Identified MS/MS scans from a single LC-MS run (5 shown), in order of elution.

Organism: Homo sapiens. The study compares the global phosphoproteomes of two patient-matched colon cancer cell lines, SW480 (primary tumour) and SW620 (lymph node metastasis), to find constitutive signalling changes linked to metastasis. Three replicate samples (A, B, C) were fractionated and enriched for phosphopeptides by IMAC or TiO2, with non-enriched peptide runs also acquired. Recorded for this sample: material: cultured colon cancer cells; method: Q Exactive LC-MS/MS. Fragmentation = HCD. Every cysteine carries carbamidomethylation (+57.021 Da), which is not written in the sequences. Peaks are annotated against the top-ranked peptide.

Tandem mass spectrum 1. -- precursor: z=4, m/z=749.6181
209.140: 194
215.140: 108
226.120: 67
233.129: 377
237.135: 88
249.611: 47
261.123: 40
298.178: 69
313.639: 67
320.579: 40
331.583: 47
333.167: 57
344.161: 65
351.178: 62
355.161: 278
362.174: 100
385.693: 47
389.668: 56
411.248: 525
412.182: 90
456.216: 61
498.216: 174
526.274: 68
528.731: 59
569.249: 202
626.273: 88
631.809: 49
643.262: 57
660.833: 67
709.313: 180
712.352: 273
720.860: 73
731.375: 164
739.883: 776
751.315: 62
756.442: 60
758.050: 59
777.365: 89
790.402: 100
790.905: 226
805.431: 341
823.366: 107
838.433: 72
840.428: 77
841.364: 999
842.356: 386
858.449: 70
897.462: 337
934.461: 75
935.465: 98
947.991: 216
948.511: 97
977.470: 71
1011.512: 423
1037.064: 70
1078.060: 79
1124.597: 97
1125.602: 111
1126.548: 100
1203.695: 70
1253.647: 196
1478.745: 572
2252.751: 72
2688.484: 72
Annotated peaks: 209.14 a2; 215.14 internal TI; 226.12 internal PQ; 233.13 internal PY-CO; 237.14 b2; 249.61 b4(2+); 261.12 internal PY; 313.64 b6(2+); 333.17 b3-H2O; 344.16 internal PYT-H2O; 351.18 b3; 355.16 b7-H2O(2+); 362.17 internal PYT; 411.25 y3; 412.18 b8-H2O(2+); 498.22 b4; 526.27 y4; 569.25 b5; 626.27 b6; 709.31 b7-H2O; 712.35 y5; 731.38 y12-NH3(2+); 739.88 y12(2+); 777.37 b8-CH4SO; 790.40 y13(2+); 823.37 b8-H2O; 838.43 y14-NH3(2+); 841.36 b8; 897.46 y7; 947.99 y16(2+); 1011.51 y8; 1078.06 y18(2+); 1124.60 y9; 1125.60 y9 isotope; 1126.55 y19-NH3(2+); 1253.65 y10; 1478.75 y12
Call: HVNM(+15.99)AGTNPYTTITPQEINGKWDHVR
Estimated confidence: confident
Bonds covered: 16 of 25
Protein's organism: Homo sapiens
Neutral mass: 2994.443 Da

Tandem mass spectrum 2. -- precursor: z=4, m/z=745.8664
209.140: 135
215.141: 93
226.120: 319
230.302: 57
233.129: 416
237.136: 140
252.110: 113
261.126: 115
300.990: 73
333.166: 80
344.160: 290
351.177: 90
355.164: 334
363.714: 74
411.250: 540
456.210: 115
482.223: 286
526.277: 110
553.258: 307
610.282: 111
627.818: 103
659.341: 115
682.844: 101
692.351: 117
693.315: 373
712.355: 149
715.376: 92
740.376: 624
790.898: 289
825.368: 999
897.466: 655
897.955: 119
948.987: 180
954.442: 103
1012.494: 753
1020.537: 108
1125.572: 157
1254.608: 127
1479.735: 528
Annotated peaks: 209.14 a2; 215.14 internal TI; 226.12 internal PQ; 233.13 internal PY-CO; 237.14 b2; 261.13 internal PY; 333.17 b3-H2O; 344.16 internal AGTN; 351.18 b3; 355.16 internal PQE; 411.25 y3; 456.21 internal TPQE; 482.22 b4; 526.28 y4; 553.26 b5; 610.28 b6; 627.82 y10(2+); 682.84 y11-H2O(2+); 693.32 b7-H2O; 712.36 y5; 740.38 y12(2+); 790.90 y13(2+); 825.37 b8; 897.47 y7; 897.96 y15(2+); 1012.49 y8; 1125.57 y9; 1254.61 y10; 1479.74 y12
Call: HVNMAGTNPYTTITPQEIN(+0.98)GKWDHVR
Estimated confidence: confident
Bonds covered: 16 of 25
Protein's organism: Homo sapiens
Neutral mass: 2979.436 Da

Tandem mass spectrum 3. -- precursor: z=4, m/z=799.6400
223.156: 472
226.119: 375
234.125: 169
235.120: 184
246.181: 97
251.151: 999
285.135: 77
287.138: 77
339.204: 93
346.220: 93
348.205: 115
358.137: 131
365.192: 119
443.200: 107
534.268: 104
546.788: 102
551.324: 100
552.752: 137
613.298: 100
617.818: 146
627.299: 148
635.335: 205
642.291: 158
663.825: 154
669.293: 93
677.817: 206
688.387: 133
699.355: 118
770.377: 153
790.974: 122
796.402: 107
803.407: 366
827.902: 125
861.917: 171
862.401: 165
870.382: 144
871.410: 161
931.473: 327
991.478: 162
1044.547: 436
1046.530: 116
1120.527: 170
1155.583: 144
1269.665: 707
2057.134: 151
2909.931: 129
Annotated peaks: 223.16 a2; 226.12 internal PQ; 235.12 internal PH; 246.18 y2; 251.15 b2; 285.14 internal FH; 339.20 internal PQL; 348.21 internal PHI; 358.14 internal NNE; 365.19 b3; 534.27 internal PHIAD; 551.32 y5; 635.34 y11(2+); 669.29 b11-NH3(2+); 677.82 b11(2+); 688.39 y6; 803.41 y7; 861.92 b15-H2O(2+); 862.40 b15-NH3(2+); 931.47 y8; 991.48 b8; 1044.55 y9; 1120.53 b9; 1155.58 y10-NH3; 1269.67 y11
Call: LHNNEVFHEPHIADSWPQLQDHFSAVK
Estimated confidence: fairly confident
Bonds covered: 12 of 26
Protein's organism: Homo sapiens
Neutral mass: 3194.531 Da

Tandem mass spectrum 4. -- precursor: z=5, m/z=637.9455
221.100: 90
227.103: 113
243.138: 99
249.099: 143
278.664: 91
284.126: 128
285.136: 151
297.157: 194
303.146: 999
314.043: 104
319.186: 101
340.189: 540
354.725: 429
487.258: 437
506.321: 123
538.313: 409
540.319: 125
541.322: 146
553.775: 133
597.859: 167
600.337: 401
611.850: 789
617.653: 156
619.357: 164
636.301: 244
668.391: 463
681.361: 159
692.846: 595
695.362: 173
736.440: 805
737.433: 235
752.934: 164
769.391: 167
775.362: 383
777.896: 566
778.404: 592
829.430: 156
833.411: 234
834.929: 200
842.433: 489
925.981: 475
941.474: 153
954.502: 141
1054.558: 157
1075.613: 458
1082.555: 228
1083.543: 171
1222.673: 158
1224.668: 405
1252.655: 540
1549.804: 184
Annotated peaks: 227.10 internal PE; 284.13 internal GPE; 285.14 y2-H2O; 297.16 internal PAQ; 303.15 y2; 319.19 b6(2+); 340.19 internal PLE; 487.26 internal PLEF; 538.31 b10(2+); 540.32 b5; 611.85 b11(2+); 617.65 y17(3+); 619.36 b6-H2O; 636.30 y11(2+); 668.39 b12(2+); 692.85 y12(2+); 736.44 b7; 769.39 y14-NH3(2+); 775.36 y6; 777.90 y14(2+); 778.40 y14(2+) isotope; 833.41 y15-NH3(2+); 925.98 y17(2+); 1075.61 b10; 1222.67 b11
Call: KKGPEPVPLEFIPAQGLLGRPGELCAQHF
Estimated confidence: fairly confident
Bonds covered: 11 of 28
Protein's organism: Homo sapiens
Neutral mass: 3184.691 Da

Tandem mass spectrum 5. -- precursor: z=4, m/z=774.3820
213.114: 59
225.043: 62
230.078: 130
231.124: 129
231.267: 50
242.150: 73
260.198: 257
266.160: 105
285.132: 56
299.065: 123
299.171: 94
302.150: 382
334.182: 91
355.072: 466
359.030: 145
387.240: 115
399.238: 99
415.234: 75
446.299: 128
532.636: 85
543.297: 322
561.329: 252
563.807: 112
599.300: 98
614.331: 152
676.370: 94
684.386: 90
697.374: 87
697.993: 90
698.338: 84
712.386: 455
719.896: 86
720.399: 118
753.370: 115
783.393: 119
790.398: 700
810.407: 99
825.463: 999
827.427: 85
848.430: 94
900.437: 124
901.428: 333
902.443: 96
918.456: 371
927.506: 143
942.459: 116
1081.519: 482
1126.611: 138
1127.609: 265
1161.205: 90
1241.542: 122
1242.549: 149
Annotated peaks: 230.08 internal ND; 242.15 internal LQ; 260.20 y2; 266.16 b2; 299.17 internal QAV; 302.15 internal PGF; 415.23 internal LPGF; 446.30 y4; 543.30 internal PGFLQ; 561.33 y5; 563.81 b10(2+); 599.30 b5; 614.33 internal PGFLQA; 684.39 b12(2+); 712.39 b6; 719.90 b13(2+); 720.40 b13(2+) isotope; 790.40 y7; 825.46 b7; 900.44 y8-H2O; 901.43 y8-NH3; 918.46 y8; 1081.52 y9; 1126.61 b10; 1241.54 y10; 1242.55 y10 isotope
Call: KHFADLLPGFLQAVNDSCYQNDDSVLK
Estimated confidence: confident
Bonds covered: 14 of 26
Protein's organism: Homo sapiens
Neutral mass: 3093.499 Da